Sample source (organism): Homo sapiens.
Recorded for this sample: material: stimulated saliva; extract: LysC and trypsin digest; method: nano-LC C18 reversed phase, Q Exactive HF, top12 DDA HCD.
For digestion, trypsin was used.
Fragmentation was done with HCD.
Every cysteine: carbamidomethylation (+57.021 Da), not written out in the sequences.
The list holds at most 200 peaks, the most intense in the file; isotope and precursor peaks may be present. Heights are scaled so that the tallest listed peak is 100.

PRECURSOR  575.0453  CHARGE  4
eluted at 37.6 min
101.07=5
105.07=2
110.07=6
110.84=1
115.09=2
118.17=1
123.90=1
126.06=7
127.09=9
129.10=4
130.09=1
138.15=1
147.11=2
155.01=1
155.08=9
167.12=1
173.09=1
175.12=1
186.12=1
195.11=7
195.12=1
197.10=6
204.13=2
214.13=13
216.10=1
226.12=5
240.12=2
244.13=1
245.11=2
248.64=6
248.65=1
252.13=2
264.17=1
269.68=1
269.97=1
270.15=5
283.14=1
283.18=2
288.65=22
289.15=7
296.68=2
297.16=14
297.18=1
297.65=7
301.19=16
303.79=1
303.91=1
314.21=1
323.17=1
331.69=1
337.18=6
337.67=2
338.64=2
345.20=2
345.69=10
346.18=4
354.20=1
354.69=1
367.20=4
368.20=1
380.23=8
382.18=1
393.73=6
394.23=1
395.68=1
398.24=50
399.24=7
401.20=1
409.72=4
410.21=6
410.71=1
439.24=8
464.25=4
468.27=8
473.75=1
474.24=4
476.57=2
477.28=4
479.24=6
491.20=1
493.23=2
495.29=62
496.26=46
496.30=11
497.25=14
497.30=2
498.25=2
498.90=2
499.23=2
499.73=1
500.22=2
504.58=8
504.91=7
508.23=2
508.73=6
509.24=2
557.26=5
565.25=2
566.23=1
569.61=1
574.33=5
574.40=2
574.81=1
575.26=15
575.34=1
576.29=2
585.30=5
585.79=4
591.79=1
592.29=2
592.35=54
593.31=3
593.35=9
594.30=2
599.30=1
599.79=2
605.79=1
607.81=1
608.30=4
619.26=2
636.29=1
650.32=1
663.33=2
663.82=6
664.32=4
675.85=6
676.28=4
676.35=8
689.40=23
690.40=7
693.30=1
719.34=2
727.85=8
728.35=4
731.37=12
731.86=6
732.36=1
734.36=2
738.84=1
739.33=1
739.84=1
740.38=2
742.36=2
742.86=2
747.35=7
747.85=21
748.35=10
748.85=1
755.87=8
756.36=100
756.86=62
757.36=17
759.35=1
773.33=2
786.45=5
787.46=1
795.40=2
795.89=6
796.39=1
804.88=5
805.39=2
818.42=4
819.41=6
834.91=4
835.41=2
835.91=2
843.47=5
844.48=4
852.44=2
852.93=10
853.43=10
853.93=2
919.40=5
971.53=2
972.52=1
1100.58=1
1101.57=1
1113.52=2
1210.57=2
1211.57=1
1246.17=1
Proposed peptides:
1) GRPQGPPQQ(deam)GGHQQGPPPPPPGK 35%
2) GRPQGPPQQGGHQ(deam)QGPPPPPPGK 35%
3) GRPQGPPQ(deam)QGGHQQGPPPPPPGK 25%
The fragments leave the site open.
From protein: Salivary acidic proline-rich phosphoprotein 1/2 (PRH1, P02810); Protein's organism: Homo sapiens
What each peak is for the leading candidate:
101.07 → imm. Q
110.07 → imm. H
127.09 → internal-GP-CO
129.10 → y1-H2O
130.09 → y1-NH3
147.11 → y1
155.08 → internal-GP
167.12 → internal-PP-CO
186.12 → y2-H2O
195.11 → internal-PP
197.10 → b2-NH3
204.13 → y2
214.13 → b2
226.12 → internal-PQ
240.12 → b5-NH3²⁺
248.64 → b5²⁺
252.13 → internal-GPP
283.14 → internal-PQG
283.18 → y3-H2O
288.65 → b6-NH3²⁺
289.15 → b6-NH3²⁺ isotope
296.68 → y6²⁺
297.16 → b6²⁺
297.18 → y6²⁺ isotope
301.19 → y3
323.17 → internal-PPQ
337.18 → b7-NH3²⁺
337.67 → b7-NH3²⁺ isotope
345.20 → y7²⁺
345.69 → b7²⁺
380.23 → y4-H2O
393.73 → y8²⁺
394.23 → y8²⁺ isotope
398.24 → y4
399.24 → y4 isotope
401.20 → b8-NH3²⁺
409.72 → b8²⁺
439.24 → b4
468.27 → a5
474.24 → b9²⁺
479.24 → b5-NH3
495.29 → y5
496.26 → b5
496.30 → y5 isotope
497.30 → y5 2nd isotope
504.58 → b15³⁺
504.91 → b15³⁺ isotope
509.24 → internal-PPQQ(deam)G
592.35 → y6
593.35 → y6 isotope
599.79 → b12²⁺
663.82 → b13²⁺
664.32 → b13²⁺ isotope
675.85 → y14²⁺
676.35 → y14²⁺ isotope
689.40 → y7
690.40 → y7 isotope
719.34 → b14-NH3²⁺
727.85 → b14²⁺
728.35 → b14²⁺ isotope
740.38 → y15²⁺
747.35 → b15-H2O²⁺
747.85 → b15-NH3²⁺
748.35 → b15-NH3²⁺ isotope
748.85 → b15-NH3²⁺ 2nd isotope
756.36 → b15²⁺
756.86 → b15²⁺ isotope
757.36 → b15²⁺ 2nd isotope
786.45 → y8
795.89 → b16-H2O²⁺
796.39 → b16-H2O²⁺ isotope
804.88 → b16²⁺
805.39 → b16²⁺ isotope
818.42 → b8
843.47 → y9
844.48 → y9 isotope
852.93 → y17²⁺
853.43 → y17²⁺ isotope
853.93 → y17²⁺ 2nd isotope
971.53 → y10
972.52 → y10 isotope